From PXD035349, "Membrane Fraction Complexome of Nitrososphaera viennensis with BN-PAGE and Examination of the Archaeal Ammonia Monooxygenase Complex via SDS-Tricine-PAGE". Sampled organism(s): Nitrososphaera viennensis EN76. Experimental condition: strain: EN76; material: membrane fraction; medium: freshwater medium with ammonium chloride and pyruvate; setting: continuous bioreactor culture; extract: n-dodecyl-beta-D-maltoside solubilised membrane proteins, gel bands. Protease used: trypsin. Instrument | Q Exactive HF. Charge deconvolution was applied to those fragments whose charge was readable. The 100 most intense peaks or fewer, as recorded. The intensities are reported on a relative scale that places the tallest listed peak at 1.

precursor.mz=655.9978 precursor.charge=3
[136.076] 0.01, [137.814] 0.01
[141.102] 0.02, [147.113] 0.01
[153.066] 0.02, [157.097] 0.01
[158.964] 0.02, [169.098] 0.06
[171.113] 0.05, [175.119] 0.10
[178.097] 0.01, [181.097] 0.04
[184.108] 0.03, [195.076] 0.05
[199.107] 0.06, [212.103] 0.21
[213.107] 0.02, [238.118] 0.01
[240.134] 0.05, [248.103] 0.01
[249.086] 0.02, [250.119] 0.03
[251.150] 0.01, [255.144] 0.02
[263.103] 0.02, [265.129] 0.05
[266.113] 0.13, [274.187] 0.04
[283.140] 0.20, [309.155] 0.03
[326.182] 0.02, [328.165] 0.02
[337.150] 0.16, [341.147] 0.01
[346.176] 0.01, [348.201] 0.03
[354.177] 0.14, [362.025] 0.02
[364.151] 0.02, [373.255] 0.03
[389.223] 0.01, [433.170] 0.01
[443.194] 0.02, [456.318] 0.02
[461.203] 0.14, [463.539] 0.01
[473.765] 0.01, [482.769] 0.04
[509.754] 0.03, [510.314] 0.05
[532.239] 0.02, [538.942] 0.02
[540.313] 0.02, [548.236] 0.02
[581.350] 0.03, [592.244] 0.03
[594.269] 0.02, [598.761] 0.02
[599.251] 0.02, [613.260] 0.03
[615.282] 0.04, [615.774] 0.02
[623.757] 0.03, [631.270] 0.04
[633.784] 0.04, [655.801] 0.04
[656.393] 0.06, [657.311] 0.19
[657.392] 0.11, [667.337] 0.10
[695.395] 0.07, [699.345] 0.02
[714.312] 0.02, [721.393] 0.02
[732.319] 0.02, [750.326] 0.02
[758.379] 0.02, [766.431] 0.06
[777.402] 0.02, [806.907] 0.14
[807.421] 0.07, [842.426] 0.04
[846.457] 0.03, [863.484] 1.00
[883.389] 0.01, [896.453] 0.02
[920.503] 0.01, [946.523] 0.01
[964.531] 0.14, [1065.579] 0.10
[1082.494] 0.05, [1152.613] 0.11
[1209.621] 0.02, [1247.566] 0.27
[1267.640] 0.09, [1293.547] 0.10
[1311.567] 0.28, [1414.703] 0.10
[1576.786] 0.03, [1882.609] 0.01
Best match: NPAAPTFDSTTPANAHVVR (confidence 99%)
PTMs: none
Formula: C85H132N26O28
Error: +0.6 ppm
Share of listed intensity explained: 64%
Backbone bonds with an ion: 17 of 18
Cleavage: one end was not made by the enzyme
Peak identities: 141.10 (int PA-CO), 169.10 (int PA), 171.11 (int PT-CO), 175.12 (y1), 181.10 (int PT-H2O), 184.11 (a2), 195.08 (b2-NH3), 199.11 (int PT), 212.10 (b2), 213.11 (b2 isotope), 240.13 (int PAA), 255.14 (a3), 263.10 (int FD), 265.13 (b3-H2O), 266.11 (b3-NH3), 274.19 (y2), 283.14 (b3), 326.18 (a4), 328.17 (int PTF-H2O), 337.15 (b4-NH3), 346.18 (int PTF), 348.20 (y6 2+), 354.18 (b4), 364.15 (int TFD), 373.26 (y3), 461.20 (int PTFD), 473.77 (y9-H2O 2+), 482.77 (y9 2+), 510.31 (y4), 548.24 (int PTFDS), 581.35 (y5), 695.40 (y6), 699.35 (b7), 758.38 (y14 2+), 766.43 (y7), 806.91 (y15 2+), 842.43 (y16 2+), 846.46 (y8-NH3), 863.48 (y8), 883.39 (b9-H2O), 946.52 (y9-H2O), 964.53 (y9), 1065.58 (y10), 1152.61 (y11), 1267.64 (y12), 1414.70 (y13)